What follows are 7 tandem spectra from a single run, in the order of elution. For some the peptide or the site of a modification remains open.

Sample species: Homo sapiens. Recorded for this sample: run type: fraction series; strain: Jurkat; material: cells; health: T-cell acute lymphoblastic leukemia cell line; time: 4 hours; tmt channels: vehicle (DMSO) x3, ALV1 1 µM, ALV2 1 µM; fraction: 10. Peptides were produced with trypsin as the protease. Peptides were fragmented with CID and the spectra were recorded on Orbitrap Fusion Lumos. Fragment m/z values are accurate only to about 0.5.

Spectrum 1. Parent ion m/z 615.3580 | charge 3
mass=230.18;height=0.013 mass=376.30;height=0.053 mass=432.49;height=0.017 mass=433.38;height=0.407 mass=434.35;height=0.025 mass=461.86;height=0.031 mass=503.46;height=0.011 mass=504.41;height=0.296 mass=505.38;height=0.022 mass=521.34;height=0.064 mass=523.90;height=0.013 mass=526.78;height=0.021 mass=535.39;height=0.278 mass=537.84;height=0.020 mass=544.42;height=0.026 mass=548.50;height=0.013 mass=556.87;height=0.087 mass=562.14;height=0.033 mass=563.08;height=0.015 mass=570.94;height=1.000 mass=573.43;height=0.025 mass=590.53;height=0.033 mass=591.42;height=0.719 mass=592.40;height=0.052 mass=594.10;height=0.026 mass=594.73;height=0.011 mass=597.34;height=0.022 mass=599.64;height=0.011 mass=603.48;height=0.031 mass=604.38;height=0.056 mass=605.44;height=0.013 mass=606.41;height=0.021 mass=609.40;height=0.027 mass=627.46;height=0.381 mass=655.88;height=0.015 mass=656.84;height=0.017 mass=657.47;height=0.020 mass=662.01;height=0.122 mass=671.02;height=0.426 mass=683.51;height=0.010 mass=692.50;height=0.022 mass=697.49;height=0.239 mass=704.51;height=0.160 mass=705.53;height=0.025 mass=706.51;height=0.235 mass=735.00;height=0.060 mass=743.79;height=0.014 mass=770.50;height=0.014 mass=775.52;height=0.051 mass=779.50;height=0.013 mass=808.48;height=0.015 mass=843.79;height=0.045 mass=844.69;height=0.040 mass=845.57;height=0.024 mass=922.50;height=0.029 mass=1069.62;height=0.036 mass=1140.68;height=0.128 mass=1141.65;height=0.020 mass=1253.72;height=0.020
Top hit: (tmt)-R(me)GFGFGGFAISAGK(tmt) - 85%; alternatively another sequence or form - 15%
Mass error: +0.6 ppm; Intensity explained: 85%; Precursor neutral mass: 1843.052 Da; Stretches of unproven order: R1-F3, G4-F5, G6-F8
Interpreted peaks:
m/z 376.30: y1
m/z 433.38: y2
m/z 434.35: y2 isotope
m/z 504.41: y3
m/z 505.38: y3 isotope
m/z 535.39: b8 2+
m/z 570.94: b9 2+
m/z 573.43: y4-H2O
m/z 591.42: y4
m/z 604.38: b3
m/z 605.44: b3 isotope
m/z 609.40: parent-H2O 3+
m/z 627.46: b10 2+
m/z 662.01: b11-H2O 2+
m/z 671.02: b11 2+
m/z 697.49: b12-H2O 2+
m/z 704.51: y5
m/z 705.53: y5 isotope
m/z 706.51: b12 2+
m/z 735.00: b13 2+
m/z 775.52: y6
m/z 808.48: b5
m/z 1069.62: b8
m/z 1140.68: b9
m/z 1141.65: b9 isotope
m/z 1253.72: b10

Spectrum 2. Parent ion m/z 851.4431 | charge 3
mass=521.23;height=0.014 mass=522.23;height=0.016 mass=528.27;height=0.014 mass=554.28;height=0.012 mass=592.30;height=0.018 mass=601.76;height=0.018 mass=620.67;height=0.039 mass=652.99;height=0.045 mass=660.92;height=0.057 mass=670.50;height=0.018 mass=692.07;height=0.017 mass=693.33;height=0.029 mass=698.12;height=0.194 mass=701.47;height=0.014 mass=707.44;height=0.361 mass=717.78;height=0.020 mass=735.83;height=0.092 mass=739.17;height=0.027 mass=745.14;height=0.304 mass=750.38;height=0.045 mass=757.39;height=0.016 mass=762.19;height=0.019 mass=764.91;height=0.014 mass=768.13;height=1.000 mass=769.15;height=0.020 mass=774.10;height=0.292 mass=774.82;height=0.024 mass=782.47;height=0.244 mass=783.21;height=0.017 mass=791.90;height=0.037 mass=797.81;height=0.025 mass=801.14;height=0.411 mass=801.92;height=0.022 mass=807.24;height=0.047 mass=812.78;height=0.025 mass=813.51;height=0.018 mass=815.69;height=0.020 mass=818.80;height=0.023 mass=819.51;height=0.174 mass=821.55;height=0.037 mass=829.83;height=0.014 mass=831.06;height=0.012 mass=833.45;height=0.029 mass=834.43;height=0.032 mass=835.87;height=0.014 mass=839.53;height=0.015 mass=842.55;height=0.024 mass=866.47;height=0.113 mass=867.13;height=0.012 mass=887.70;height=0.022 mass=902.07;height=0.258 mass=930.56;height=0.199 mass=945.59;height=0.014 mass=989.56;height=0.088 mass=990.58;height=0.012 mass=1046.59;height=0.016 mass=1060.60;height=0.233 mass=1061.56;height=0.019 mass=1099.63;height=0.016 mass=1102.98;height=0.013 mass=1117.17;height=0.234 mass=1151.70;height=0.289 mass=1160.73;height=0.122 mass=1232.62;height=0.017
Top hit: (tmt)-RLEWLQQHGGEPAAGPYLSVD - 99%
Mass error: +2.1 ppm; Intensity explained: 46%; Precursor neutral mass: 2551.307 Da; Stretches of unproven order: R1-H8, G9-E11, P12-A13, P16-Y17, V20-D21
Interpreted peaks:
m/z 660.92: b8 2+
m/z 693.33: y6
m/z 707.44: b17 3+
m/z 745.14: b18 3+
m/z 750.38: y7
m/z 782.47: b11 2+
m/z 821.55: y8
m/z 866.47: b13 2+
m/z 902.07: b14 2+
m/z 930.56: b15 2+
m/z 989.56: y10
m/z 990.58: y10 isotope
m/z 1060.60: b17 2+
m/z 1117.17: b18 2+
m/z 1151.70: b19-H2O 2+
m/z 1160.73: b19 2+

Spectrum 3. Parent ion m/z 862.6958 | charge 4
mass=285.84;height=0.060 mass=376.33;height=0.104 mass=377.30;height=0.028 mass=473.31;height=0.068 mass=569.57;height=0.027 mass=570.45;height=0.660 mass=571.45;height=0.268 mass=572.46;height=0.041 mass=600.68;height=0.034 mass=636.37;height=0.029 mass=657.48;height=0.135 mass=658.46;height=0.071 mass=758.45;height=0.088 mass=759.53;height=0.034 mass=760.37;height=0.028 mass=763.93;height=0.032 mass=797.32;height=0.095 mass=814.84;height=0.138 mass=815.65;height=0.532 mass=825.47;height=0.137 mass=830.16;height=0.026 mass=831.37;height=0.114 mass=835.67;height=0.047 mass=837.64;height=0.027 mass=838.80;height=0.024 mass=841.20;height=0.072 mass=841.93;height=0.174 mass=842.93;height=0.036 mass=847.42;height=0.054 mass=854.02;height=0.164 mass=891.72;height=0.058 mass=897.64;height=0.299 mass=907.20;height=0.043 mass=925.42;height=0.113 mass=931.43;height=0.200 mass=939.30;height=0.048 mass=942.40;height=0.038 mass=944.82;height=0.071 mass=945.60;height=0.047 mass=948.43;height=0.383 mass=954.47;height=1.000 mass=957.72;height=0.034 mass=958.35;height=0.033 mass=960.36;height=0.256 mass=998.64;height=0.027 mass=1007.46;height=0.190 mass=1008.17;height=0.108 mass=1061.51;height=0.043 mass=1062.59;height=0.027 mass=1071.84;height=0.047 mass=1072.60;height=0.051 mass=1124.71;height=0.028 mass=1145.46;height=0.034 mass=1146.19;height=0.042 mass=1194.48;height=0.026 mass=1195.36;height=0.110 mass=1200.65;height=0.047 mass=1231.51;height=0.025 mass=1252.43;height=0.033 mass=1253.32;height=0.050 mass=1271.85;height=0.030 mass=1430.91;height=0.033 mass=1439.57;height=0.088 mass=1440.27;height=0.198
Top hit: (tmt)-ILPVYEQGSHFQPSTVEM(ox)VDGETSPPK(tmt) as its M+1 isotope - 99%
Intensity explained: 42%; Precursor neutral mass: 3446.754 Da (M+1 peak); Stretches of unproven order: I1-Y5, E6-Q7, G8-Q12, P13-S14, M18-E22
Interpreted peaks:
m/z 285.84: y3 2+
m/z 376.33: y1
m/z 377.30: y1 isotope
m/z 473.31: y2
m/z 570.45: y3
m/z 571.45: y3 isotope
m/z 657.48: y4
m/z 658.46: y4 isotope
m/z 758.45: y5
m/z 759.53: y5 isotope
m/z 814.84: b12 2+
m/z 815.65: b5
m/z 907.20: b14 2+
m/z 948.43: b15-H2O 2+
m/z 957.72: b15 2+
m/z 1007.46: b16 2+
m/z 1071.84: b17 2+
m/z 1072.60: b7
m/z 1439.57: b24 2+

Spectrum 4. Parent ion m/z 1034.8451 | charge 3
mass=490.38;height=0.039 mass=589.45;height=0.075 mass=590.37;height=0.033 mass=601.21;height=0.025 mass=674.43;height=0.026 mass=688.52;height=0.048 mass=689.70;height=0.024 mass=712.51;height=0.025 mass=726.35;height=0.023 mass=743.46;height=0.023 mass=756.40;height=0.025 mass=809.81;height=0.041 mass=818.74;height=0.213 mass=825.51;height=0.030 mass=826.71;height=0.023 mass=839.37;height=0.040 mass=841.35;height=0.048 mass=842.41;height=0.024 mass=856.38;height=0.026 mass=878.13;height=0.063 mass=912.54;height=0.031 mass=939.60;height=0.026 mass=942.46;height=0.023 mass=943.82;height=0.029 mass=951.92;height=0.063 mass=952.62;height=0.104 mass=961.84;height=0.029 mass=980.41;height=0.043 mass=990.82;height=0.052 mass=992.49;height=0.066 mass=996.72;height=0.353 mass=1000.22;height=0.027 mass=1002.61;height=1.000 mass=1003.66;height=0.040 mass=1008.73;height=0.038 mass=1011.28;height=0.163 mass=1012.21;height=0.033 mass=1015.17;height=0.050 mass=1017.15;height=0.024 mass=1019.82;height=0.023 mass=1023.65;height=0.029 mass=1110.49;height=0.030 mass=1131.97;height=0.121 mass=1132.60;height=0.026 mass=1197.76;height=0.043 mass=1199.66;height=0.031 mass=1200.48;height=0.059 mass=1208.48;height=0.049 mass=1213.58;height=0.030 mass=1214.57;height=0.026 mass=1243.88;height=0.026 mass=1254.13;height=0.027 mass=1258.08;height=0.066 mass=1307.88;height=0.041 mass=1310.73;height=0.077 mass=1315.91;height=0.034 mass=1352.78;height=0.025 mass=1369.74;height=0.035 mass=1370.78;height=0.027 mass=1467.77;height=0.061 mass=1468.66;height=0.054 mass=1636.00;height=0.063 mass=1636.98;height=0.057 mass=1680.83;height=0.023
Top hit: (tmt)-SS(ph)IEDAQC(cam)PGLPDLIEENHVVNK(tmt) - 55%; alternatively (tmt)-S(ph)SIEDAQC(cam)PGLPDLIEENHVVNK(tmt) - 40%
These differ only in where the modification sits.
Precursor neutral mass: 3101.513 Da
Interpreted peaks, taking the likeliest candidate:
m/z 490.38: y2
m/z 589.45: y3
m/z 590.37: y3 isotope
m/z 688.52: y4
m/z 689.70: y4 isotope
m/z 726.35: b4
m/z 743.46: b5-H3PO4
m/z 818.74: y12 2+
m/z 825.51: y5
m/z 841.35: b5
m/z 842.41: b5 isotope
m/z 912.54: b6
m/z 939.60: y6
m/z 942.46: b7-H3PO4
m/z 1002.61: parent-H3PO4 3+
m/z 1131.97: y18 2+
m/z 1197.76: y8
m/z 1200.48: b8
m/z 1310.73: y9
m/z 1369.74: b11-H3PO4
m/z 1370.78: b11-H3PO4 isotope
m/z 1467.77: b11
m/z 1468.66: b11 isotope
m/z 1636.00: y12
m/z 1636.98: y12 isotope

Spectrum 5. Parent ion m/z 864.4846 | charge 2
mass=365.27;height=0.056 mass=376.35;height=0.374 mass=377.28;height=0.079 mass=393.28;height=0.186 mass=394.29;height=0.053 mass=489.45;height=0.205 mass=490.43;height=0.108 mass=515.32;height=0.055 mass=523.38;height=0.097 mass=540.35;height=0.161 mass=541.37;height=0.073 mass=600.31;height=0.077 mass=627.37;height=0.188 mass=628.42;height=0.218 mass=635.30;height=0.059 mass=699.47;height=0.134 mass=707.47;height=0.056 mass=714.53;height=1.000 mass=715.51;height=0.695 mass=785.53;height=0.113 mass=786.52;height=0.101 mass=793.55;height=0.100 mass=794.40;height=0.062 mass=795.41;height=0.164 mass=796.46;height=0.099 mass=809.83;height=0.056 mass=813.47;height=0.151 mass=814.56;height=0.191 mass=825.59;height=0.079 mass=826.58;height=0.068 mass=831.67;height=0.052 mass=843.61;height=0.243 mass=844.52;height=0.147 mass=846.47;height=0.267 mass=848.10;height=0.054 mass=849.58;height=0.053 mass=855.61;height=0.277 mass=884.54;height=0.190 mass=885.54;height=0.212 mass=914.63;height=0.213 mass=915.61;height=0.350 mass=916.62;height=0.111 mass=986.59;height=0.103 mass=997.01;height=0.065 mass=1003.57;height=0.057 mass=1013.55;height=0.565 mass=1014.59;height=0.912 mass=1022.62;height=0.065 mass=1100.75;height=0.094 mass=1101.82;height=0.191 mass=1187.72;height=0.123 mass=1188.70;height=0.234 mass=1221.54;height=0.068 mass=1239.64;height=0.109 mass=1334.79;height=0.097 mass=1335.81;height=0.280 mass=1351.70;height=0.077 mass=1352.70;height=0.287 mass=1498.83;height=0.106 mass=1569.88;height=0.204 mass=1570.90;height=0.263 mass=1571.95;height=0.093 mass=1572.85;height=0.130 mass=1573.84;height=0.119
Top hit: (tmt)-YFSWAEPQLK(tmt) as its M+1 isotope - 99%
Intensity explained: 43%; Precursor neutral mass: 1726.955 Da (M+1 peak); Stretches of unproven order: P7-Q8
Interpreted peaks:
m/z 365.27: a1
m/z 376.35: y1
m/z 377.28: y1 isotope
m/z 393.28: b1
m/z 394.29: b1 isotope
m/z 489.45: y2
m/z 523.38: b2-NH3
m/z 540.35: b2
m/z 541.37: b2 isotope
m/z 600.31: y3-NH3
m/z 627.37: b3
m/z 714.53: y4
m/z 785.53: a4
m/z 795.41: b4-H2O
m/z 796.46: b4-H2O isotope
m/z 813.47: b4
m/z 825.59: y5-H2O
m/z 843.61: y5
m/z 844.52: y5 isotope
m/z 884.54: b5
m/z 914.63: y6
m/z 1013.55: b6
m/z 1100.75: y7
m/z 1187.72: y8
m/z 1221.54: b8-NH3
m/z 1334.79: y9
m/z 1351.70: b9

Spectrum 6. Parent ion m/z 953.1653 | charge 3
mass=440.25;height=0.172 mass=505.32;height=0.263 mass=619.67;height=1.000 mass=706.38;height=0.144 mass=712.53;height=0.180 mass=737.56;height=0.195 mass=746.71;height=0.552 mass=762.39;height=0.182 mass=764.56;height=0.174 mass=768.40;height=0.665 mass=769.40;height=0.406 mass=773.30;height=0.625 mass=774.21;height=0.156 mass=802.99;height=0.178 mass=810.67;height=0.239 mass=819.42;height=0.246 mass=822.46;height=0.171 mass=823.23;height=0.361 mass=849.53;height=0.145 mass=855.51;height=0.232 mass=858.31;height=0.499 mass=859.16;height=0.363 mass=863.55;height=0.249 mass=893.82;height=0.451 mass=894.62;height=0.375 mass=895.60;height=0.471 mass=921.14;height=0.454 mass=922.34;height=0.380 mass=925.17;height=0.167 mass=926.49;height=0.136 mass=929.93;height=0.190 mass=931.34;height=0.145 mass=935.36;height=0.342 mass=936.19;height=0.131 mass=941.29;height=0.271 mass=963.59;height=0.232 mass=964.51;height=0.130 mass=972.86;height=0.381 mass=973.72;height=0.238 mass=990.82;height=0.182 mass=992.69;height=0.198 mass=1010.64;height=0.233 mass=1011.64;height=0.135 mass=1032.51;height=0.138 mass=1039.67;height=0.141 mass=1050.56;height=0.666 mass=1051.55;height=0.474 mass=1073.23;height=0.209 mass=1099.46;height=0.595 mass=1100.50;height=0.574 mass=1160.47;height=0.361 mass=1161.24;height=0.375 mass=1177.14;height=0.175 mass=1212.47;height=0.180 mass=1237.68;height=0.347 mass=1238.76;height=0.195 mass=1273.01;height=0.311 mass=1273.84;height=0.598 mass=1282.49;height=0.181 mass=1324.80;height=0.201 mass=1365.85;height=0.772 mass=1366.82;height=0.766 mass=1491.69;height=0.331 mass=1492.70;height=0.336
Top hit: (tmt)-PLPVQVFNLQPASSVSGSGGAESQDR as its M+1 isotope - 85%; alternatively another sequence or form - 15%
Intensity explained: 37%; Precursor neutral mass: 2856.474 Da (M+1 peak); Stretches of unproven order: P1-L2, V4-Q5, N8-L9, P11-V15, G17-S18, G20-E22, S23-R26
Interpreted peaks:
m/z 440.25: b2
m/z 505.32: y4
m/z 737.56: y16-H2O 2+
m/z 746.71: y16 2+
m/z 762.39: y7
m/z 764.56: b5
m/z 810.67: y17 2+
m/z 819.42: y8
m/z 863.55: b6
m/z 963.59: y10
m/z 964.51: y10 isotope
m/z 992.69: b7-H2O
m/z 1010.64: b7
m/z 1011.64: b7 isotope
m/z 1032.51: y11-H2O
m/z 1050.56: y11
m/z 1051.55: y11 isotope
m/z 1160.47: y23 2+
m/z 1237.68: b9
m/z 1238.76: b9 isotope
m/z 1365.85: b10
m/z 1366.82: b10 isotope
m/z 1491.69: y16
m/z 1492.70: y16 isotope

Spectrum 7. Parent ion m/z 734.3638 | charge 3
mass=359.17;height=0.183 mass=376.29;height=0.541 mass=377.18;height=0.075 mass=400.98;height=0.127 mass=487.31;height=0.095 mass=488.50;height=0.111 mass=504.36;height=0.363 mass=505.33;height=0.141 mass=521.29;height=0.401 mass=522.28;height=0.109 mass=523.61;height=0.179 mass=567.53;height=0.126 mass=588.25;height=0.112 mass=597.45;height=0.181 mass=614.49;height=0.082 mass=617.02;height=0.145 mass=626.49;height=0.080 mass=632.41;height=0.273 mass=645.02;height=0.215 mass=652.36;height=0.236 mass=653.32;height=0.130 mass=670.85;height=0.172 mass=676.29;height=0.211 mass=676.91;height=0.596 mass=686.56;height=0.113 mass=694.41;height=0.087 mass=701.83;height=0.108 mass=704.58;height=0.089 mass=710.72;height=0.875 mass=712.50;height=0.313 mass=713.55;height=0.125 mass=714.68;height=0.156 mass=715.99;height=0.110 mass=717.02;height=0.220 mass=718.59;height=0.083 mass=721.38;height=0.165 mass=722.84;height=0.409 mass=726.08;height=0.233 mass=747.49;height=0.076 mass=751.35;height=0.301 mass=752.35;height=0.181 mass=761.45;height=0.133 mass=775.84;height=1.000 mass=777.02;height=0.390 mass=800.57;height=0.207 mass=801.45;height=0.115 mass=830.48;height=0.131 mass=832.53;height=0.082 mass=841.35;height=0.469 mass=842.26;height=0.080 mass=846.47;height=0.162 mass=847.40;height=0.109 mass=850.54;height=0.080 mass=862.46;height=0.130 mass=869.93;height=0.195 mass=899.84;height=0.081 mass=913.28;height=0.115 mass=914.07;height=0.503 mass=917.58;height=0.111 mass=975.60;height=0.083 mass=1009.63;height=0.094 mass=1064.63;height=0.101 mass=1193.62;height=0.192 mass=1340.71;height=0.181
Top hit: (tmt)-TTIMAVEFDGGVVMGSDSR - 99%
Mass error: -0.5 ppm; Intensity explained: 38%; Precursor neutral mass: 2200.070 Da; Stretches of unproven order: T1-A5, F8-G11, D17-R19
Interpreted peaks:
m/z 359.17: y3-H2O
m/z 376.29: y7 2+
m/z 521.29: y5
m/z 522.28: y5 isotope
m/z 652.36: y6
m/z 653.32: y6 isotope
m/z 676.29: b4 or b11 2+
m/z 717.02: b12-H2O 2+
m/z 726.08: b12 2+
m/z 747.49: b5
m/z 751.35: y7
m/z 752.35: y7 isotope
m/z 775.84: b13 2+
m/z 841.35: b14 2+
m/z 846.47: b6
m/z 847.40: b6 isotope
m/z 850.54: y8
m/z 869.93: b15 2+
m/z 913.28: b16 2+
m/z 975.60: b7